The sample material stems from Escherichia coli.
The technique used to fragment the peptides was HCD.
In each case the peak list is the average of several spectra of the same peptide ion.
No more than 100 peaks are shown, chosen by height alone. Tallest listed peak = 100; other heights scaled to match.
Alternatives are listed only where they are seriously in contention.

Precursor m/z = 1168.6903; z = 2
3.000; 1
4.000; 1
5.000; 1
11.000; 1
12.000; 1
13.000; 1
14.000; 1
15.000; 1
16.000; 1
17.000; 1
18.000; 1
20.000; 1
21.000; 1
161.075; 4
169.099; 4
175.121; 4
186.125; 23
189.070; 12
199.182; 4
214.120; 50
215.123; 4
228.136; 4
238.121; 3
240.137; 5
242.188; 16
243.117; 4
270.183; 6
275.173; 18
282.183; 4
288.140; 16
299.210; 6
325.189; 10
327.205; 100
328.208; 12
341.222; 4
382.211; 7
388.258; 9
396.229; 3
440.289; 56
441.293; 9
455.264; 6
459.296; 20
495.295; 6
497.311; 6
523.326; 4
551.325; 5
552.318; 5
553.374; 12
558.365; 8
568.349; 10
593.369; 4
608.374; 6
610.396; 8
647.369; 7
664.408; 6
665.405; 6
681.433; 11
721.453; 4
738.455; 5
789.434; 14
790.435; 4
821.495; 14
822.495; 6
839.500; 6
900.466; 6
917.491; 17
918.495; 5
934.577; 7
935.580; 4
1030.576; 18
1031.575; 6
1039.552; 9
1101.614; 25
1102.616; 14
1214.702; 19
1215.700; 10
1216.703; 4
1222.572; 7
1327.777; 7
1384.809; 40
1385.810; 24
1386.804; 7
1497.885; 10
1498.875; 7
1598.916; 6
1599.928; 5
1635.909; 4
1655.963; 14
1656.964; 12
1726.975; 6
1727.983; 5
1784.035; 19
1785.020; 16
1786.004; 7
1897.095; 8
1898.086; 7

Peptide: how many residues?
24 residues.

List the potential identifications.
{"NVIIIGAGTIGLLAIQC[Carbamidomethyl]AVALGAK": "99%"}

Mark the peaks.
186.125 → a2
214.120 → b2
215.123 → b2 M+1
275.173 → y3
299.210 → a3
327.205 → b3
328.208 → b3 M+1
341.222 → int VALG
388.258 → y4
440.289 → b4
441.293 → b4 M+1
459.296 → y5
553.374 → b5
558.365 → y6
593.369 → b6-NH3
610.396 → b6
681.433 → b7
738.455 → b8
789.434 → y8
790.435 → y8 M+1
821.495 → b9-H2O
822.495 → b9-H2O M+1
839.500 → b9
900.466 → y9-NH3
917.491 → y9
918.495 → y9 M+1
934.577 → b10-H2O
935.580 → b10-H2O M+1
1030.576 → y10
1031.575 → y10 M+1
1101.614 → y11
1102.616 → y11 M+1
1214.702 → y12
1215.700 → y12 M+1
1216.703 → y12 M+2
1327.777 → y13
1384.809 → y14
1385.810 → y14 M+1
1386.804 → y14 M+2
1497.885 → y15
1498.875 → y15 M+1
1655.963 → y17
1656.964 → y17 M+1
1784.035 → y19
1785.020 → y19 M+1
1786.004 → y19 M+2
1897.095 → y20
1898.086 → y20 M+1

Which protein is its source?
Galactitol 1-phosphate 5-dehydrogenase (gatD, P0A9S3), residues 163 to 186.